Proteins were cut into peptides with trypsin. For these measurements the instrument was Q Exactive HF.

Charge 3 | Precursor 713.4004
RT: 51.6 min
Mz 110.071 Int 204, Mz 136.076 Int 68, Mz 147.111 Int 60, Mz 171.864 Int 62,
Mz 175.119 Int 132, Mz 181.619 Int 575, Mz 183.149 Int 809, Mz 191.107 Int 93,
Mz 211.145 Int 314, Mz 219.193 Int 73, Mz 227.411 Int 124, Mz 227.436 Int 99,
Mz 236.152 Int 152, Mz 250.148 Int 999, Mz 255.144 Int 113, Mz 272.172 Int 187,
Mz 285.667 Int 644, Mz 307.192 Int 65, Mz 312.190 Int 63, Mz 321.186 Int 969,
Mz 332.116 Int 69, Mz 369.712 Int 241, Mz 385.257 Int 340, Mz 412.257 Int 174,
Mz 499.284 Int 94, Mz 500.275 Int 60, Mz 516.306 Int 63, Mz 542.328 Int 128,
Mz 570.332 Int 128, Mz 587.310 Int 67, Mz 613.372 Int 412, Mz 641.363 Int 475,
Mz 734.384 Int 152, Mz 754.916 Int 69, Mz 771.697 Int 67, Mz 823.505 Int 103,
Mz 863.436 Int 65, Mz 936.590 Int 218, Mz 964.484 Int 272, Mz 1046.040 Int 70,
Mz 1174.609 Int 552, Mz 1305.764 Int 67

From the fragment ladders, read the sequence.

Charge 3+ and m/z 713.4004 put the neutral mass of the precursor at 2137.179 Da.

The y-ion series, read from the C-terminus, with a start of 19.018 (water plus a proton):
y1 175.119: +156.101 = R
y2 272.172: +97.053 = P
y3 385.257: +113.085 = L/I
y4 500.275: +115.018 = D
y5 587.310: +87.035 = S
y6 734.384: +147.074 = F
y7 863.436: +129.052 = E
y8 964.484: +101.048 = T
y10 1174.609: +210.125 = a mass that would fit L/I + P
End of the y ladder to MH+: 963.58 = an unresolved gap

b series (read from the N-terminus; start 1.007, a proton):
b1 499.284: +498.277 = H(+57.02) with the terminal +304.21
b2 570.332: +71.048 = A
b3 641.363: +71.031 = A

Given the precursor mass, the b ion at 641.363 and the y ion at 1174.609 break bonds that are 323.22 apart: an unresolved gap

Sequence with mass gaps: [+304.2054]-H[+57.0215]AA{323.22}{210.125}TEFSDLPR. Any L could be I.

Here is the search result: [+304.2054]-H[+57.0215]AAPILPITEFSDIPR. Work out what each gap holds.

Gap 323.22 -> PIL (323.221)
Gap 210.125 -> PI (210.137)
The peptide's calculated mass is 2137.184 Da.

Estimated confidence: probable, 90%
Fragment matches: 175.119 (y1); 272.172 (y2); 385.257 (y3); 500.275 (y4); 587.310 (y5); 734.384 (y6); 863.436 (y7); 964.484 (y8); 1174.609 (y10); 499.284 (b1); 250.148 (b1(2+)); 570.332 (b2); 285.667 (b2(2+)); 641.363 (b3); 321.186 (b3(2+)); 369.712 (b4(2+)); 255.144 (y2-NH3); 542.328 (a2); 613.372 (a3); 183.149 (int. PI-CO); 211.145 (int. PI); 312.190 (int. PIT); 110.071 (H immonium)